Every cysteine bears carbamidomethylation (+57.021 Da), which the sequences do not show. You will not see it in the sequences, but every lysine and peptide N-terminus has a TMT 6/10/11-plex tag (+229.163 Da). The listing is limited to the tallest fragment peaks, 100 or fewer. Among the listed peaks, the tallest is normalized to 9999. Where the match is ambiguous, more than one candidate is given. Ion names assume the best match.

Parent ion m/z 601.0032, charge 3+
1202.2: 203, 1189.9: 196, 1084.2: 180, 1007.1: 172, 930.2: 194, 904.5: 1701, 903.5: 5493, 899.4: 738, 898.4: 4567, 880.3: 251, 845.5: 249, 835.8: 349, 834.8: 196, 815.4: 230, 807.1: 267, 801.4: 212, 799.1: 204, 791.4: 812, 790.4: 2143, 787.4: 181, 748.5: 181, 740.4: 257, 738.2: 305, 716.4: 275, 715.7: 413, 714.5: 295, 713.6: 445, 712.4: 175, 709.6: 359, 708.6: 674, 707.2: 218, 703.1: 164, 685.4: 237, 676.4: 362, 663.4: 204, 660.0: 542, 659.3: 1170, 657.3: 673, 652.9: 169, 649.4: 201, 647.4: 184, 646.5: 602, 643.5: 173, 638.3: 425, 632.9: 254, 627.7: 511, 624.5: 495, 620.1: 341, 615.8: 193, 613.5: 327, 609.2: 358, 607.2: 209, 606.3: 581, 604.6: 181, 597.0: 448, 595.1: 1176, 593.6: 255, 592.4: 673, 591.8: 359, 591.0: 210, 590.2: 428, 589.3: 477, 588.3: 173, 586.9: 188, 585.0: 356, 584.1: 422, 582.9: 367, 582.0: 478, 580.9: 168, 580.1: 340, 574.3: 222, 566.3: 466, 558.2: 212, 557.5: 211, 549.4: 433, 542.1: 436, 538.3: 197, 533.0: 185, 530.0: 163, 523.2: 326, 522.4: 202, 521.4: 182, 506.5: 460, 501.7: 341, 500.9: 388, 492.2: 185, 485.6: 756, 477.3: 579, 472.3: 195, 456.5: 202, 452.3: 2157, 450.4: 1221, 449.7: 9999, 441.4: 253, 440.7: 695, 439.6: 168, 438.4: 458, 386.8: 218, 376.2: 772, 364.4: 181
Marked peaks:
y(1)	376.2
y(2)	523.2
y(3)	638.3
y(4)	801.4
y(5)	898.4
y(5)^2	449.7
y(9)^2	663.4
b(3)	589.3
b(4)	676.4
b(5)	790.4
b(6)	903.5
b(6)^2	452.3
precursor-H2O^3	595.1
b(5) iso1	791.4
y(5) iso1	899.4
b(6) iso1	904.5
Suggested sequence: VFISNIPYDM(+15.99)K - near certain, 99%
Modified residues: oxidation on M10
Chemical formula: C78[13C]8H135N15[15N]2O22S
Calculated mass: 1799.9897 Da
Precursor mass error: -1.1 ppm
Bond coverage: 9 of 10
Protein: Myelin expression factor 2 (MYEF2, Q9P2K5)
Position in protein: 102-112

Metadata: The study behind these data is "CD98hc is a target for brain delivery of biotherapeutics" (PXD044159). The specimen is from Homo sapiens. The study engineers an Fc-based transport vehicle binding CD98hc (SLC3A2) to carry antibodies across the blood-brain barrier, and characterises its kinetics and biodistribution in knock-in mice and cynomolgus monkeys. These runs are TMT-multiplexed proteomics of isolated brain vessels (capillaries), likely used to profile membrane transporter targets such as CD98hc at the blood-brain barrier. The runs are two TMT sets, each split into 8 high-pH fractions. The protease used was trypsin. The instrument was Orbitrap Fusion, and the fragmentation method was CID. The fragment scans are low resolution (about ±0.5 m/z).